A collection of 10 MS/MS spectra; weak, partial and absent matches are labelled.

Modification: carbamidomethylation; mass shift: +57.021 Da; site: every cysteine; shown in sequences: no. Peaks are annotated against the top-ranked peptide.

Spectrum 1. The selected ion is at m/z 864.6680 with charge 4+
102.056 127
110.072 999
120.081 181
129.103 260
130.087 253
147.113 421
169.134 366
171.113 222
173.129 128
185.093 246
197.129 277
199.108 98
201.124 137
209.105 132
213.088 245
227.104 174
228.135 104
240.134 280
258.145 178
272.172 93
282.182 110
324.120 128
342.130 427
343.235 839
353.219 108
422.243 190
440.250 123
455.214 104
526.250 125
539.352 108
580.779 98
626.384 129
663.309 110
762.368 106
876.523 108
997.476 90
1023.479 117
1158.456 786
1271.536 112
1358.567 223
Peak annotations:
- 147.113: y1 +K
- 343.235: y3 +PV
- 539.352: y5 +PV
- 626.384: y6 +S
- 876.523: y8 +HL
- 213.088: b2 +DP
- 342.130: b3 +E
- 455.214: b4 +L
- 526.250: b5 +A
- 663.309: b6 +H
- 762.368: b7 +V
- 1023.479: b9 +FN
- 580.779: b10++ +H
- 129.103: y1-H2O
- 130.087: y1-NH3
- 324.120: b3-H2O
- 185.093: a2
- 169.134: internal PV-CO
- 173.129: internal LS-CO
- 197.129: internal PV
- 199.108: internal PE-CO
- 201.124: internal LS
- 209.105: internal AH
- 227.104: internal PE
- 102.056: E immonium
- 110.072: H immonium
- 120.081: F immonium
Sequence: DPELAHVFNHASMAHNNHFFFDHLSPVPVK picked at isotope +1 (leaning) or DPELAHVFNHASMAHNN[Deamidated]HFFFDHLSPVPVK (doubtful) or DPELAHVFNHASMAHN[Deamidated]NHFFFDHLSPVPVK (doubtful)
Deamidation and a 13C precursor both add about 1 Da.

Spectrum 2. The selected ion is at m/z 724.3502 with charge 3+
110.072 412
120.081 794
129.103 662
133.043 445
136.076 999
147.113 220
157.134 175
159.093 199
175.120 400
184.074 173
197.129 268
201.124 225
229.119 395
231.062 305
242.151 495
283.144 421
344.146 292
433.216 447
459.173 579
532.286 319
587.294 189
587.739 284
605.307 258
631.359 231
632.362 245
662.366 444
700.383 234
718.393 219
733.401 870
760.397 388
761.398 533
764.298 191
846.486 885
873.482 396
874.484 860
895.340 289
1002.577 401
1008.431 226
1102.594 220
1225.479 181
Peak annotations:
- 147.113: y1 +K
- 662.366: y5
- 733.401: y6 +A
- 846.486: y7 +L
- 1002.577: y9 +GV
- 764.298: b7
- 895.340: b8 +M
- 1008.431: b9 +L
- 1225.479: b11 +CG
- 129.103: y1-H2O
- 283.144: a2
- 110.072: H immonium
- 120.081: F immonium
- 133.043: C(cam) immonium
- 136.076: Y immonium
Sequence: YFGGHSDMLCGVLAFRPDK picked at isotope +1 (confident)
Calculated mass: 2169.0136 Da

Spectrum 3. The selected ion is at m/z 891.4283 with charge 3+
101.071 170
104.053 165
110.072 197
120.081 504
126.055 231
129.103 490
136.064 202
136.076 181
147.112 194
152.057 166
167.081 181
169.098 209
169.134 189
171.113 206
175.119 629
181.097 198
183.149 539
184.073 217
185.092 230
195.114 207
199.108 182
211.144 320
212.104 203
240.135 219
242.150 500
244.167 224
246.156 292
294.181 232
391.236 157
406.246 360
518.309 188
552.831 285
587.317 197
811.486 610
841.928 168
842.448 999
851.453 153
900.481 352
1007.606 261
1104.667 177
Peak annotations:
- 175.119: y1 +R
- 518.309: y4 +PVF
- 811.486: y7 +PPV
- 406.246: y7++
- 1007.606: y9 +PV
- 1104.667: y10 +P
- 552.831: y10++
- 240.135: b3-H2O
- 294.181: internal PPV
- 391.236: internal PPPV
- 104.053: M immonium
- 120.081: F immonium
Sequence: GSIMTAPCTPSGET[Phospho]PPPVPPVPVFR picked at isotope +1 (doubtful) or GSIMTAPCT[Phospho]PSGETPPPVPPVPVFR picked at isotope +1 (doubtful) or GS[Phospho]IMTAPCTPSGETPPPVPPVPVFR picked at isotope +1 (doubtful) or GSIMT[Phospho]APCTPSGETPPPVPPVPVFR picked at isotope +1 (doubtful)
The site of the modification is ambiguous.

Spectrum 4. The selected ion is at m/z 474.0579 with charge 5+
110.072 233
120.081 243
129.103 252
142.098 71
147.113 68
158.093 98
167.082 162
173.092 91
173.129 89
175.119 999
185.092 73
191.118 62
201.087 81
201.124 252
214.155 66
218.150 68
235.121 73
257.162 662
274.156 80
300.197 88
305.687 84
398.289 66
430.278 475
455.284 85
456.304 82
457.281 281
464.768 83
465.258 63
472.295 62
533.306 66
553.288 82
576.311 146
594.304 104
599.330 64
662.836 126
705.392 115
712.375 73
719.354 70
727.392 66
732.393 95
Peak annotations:
- 175.119: y1 +R
- 472.295: y4 +PLS
- 594.304: y10++
- 662.836: y11++ +H
- 712.375: y12++ +V
- 553.288: y14+++ +PH
- 398.289: b3 +RLK
- 305.687: b5++ +PD
- 158.093: y1-NH3
- 110.072: H immonium
Sequence: RLKPDPPHVHTAEREEPLSR picked at isotope +2 (fairly confident)
Calculated mass: 2363.2458 Da

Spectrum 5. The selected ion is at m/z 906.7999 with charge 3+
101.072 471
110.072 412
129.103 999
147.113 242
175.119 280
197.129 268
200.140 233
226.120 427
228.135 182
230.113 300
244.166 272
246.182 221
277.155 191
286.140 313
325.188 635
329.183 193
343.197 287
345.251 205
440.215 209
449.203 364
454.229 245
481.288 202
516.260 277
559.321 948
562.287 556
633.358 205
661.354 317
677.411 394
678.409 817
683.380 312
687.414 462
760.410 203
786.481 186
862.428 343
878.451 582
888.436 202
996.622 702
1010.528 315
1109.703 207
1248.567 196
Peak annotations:
- 175.119: y1 +R
- 559.321: y5
- 687.414: y6 +K
- 786.481: y7 +V
- 996.622: y9 +PL
- 1109.703: y10 +L
- 343.197: b3 +ITQ
- 197.129: b2-H2O
- 325.188: b3-H2O
- 329.183: internal TQV
- 101.072: Q immonium
Sequence: ITQVVDSEDASSSSSDLPLVKPSISR picked at isotope +1 (fairly confident)
Calculated mass: 2716.3767 Da

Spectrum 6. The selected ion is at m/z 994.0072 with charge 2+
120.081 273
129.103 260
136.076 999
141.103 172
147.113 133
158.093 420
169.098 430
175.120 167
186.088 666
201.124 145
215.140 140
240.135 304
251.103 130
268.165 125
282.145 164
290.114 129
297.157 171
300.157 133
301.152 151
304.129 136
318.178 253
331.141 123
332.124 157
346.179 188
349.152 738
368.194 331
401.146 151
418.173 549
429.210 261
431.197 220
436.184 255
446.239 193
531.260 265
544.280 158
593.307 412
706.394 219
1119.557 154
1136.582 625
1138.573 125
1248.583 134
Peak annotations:
- 147.113: y1 +K
- 318.178: y3 +NG
- 446.239: y4 +Q
- 593.307: y5 +F
- 706.394: y6 +L
- 1136.582: y10
- 186.088: b2 +NA
- 349.152: b3 +Y
- 436.184: b4 +S
- 129.103: y1-H2O
- 301.152: y3-NH3
- 429.210: y4-NH3
- 1119.557: y10-NH3
- 331.141: b3-H2O
- 332.124: b3-NH3
- 418.173: b4-H2O
- 531.260: b5-H2O
- 158.093: a2
- 201.124: internal SI
- 215.140: internal IT
- 251.103: internal YS
- 282.145: internal PTT-H2O
- 300.157: internal PTT
- 346.179: internal TML
- 431.197: internal PTTM
- 544.280: internal PTTML
- 120.081: F immonium
- 136.076: Y immonium
Sequence: NAYSITTVPTTMLFQNGK picked at isotope +1 (confident)
Calculated mass: 1984.9928 Da

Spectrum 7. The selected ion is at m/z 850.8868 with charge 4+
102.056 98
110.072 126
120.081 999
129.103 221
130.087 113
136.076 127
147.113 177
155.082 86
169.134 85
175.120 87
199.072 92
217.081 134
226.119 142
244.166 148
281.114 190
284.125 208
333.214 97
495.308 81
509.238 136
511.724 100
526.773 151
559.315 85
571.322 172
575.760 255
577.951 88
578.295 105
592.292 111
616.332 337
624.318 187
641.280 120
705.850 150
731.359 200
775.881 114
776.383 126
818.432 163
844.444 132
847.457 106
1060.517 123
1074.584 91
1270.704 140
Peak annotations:
- 147.113: y1 +K
- 333.214: y3 +SV
- 559.315: y5 +PE
- 616.332: y6 +G
- 731.359: y7 +D
- 844.444: y8 +L
- 1060.517: y10 +SE
- 495.308: b5
- 624.318: b12++
- 705.850: b13++ +Y
- 129.103: y1-H2O
- 130.087: y1-NH3
- 775.881: b15-H3PO4++
- 155.082: internal GP
- 199.072: internal ES-H2O
- 217.081: internal ES
- 284.125: internal GPE
- 102.056: E immonium
- 110.072: H immonium
- 120.081: F immonium
- 136.076: Y immonium
- 776.383: b15-H3PO4++ M+1
Sequence: RAPAVSHATNQNYAS[Phospho]PTESEFSELDGPESVK picked at isotope +2 (fairly confident)
Calculated mass: 3397.5100 Da

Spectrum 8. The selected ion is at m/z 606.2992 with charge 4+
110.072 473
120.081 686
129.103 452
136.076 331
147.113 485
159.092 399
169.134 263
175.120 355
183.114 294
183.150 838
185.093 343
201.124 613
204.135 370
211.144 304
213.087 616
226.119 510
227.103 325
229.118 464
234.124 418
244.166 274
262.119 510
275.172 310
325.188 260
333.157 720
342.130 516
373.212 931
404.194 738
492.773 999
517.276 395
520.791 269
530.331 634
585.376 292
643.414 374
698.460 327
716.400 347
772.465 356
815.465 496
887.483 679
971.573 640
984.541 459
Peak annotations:
- 147.113: y1 +K
- 373.212: y3 +PE
- 262.119: b2 +NF
- 333.157: b3 +A
- 404.194: b4 +A
- 517.276: b5 +I
- 129.103: y1-H2O
- 234.124: a2
- 110.072: H immonium
- 120.081: F immonium
- 136.076: Y immonium
Sequence: NFAAIPVPLSEEDDYHIHPEK picked at isotope +1 (fairly confident)
Calculated mass: 2420.1648 Da

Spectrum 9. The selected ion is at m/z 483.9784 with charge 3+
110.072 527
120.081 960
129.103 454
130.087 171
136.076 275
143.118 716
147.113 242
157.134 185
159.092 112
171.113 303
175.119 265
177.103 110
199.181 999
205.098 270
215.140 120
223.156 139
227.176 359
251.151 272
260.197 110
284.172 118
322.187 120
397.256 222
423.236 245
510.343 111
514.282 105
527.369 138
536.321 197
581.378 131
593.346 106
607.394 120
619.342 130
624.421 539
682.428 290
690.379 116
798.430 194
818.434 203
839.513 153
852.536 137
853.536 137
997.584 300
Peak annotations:
- 147.113: y1 +K
- 527.369: y4 +PLR[Methyl]
- 624.421: y5 +P
- 839.513: y7 +NT
- 997.584: y9 +SA
- 227.176: b2 +LI
- 129.103: y1-H2O
- 130.087: y1-NH3
- 510.343: y4-NH3
- 607.394: y5-NH3
- 199.181: a2
Sequence: LILISANTPPLR[Methyl]K (fairly confident)
Calculated mass: 1448.9079 Da
Mass error: +3.8 ppm

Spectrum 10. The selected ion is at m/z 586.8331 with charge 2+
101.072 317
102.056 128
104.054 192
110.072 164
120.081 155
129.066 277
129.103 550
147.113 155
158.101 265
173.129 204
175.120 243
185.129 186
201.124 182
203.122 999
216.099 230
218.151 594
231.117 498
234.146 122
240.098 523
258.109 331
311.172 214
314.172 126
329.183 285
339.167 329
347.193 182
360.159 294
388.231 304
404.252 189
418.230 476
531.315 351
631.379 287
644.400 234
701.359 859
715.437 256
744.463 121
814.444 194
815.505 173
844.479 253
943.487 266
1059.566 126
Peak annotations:
- 147.113: y1 +K
- 347.193: y3 +E[Methyl]G
- 418.230: y4 +A
- 531.315: y5 +L
- 644.400: y6 +L
- 715.437: y7 +A
- 844.479: y8 +E
- 1059.566: y10 +SQ
- 201.124: b2 +IS
- 329.183: b3 +Q
- 129.103: y1-H2O
- 311.172: b3-H2O
- 173.129: a2
- 314.172: internal EAL
- 101.072: Q immonium
- 102.056: E immonium
Sequence: ISQEALLAE[Methyl]GK (tentative)

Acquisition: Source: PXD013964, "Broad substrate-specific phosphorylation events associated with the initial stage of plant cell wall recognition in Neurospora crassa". The sample was obtained from Neurospora crassa. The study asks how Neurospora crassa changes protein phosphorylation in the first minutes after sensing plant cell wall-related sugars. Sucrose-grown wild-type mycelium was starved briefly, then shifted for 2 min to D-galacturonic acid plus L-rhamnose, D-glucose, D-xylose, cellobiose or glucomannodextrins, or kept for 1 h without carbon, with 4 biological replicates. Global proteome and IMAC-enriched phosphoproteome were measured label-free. Cleaved with trypsin. Instrument of acquisition: Q Exactive.